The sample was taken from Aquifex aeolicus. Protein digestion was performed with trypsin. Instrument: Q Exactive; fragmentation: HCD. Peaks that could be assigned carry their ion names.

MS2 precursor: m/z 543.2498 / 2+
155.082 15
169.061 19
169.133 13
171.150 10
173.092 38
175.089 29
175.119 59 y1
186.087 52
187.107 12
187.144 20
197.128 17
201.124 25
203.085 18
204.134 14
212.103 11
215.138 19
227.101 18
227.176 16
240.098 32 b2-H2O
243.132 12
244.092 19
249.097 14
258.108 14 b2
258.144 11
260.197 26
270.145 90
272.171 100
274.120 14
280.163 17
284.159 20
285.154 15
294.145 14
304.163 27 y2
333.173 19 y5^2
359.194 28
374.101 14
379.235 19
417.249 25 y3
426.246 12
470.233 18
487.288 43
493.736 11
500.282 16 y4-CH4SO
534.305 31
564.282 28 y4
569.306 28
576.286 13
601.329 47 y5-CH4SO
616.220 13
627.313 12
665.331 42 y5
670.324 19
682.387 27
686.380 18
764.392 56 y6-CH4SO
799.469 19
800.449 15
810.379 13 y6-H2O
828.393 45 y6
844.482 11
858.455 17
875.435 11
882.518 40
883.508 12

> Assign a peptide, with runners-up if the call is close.
EQYTM(ox)IER
Confidence: 0.99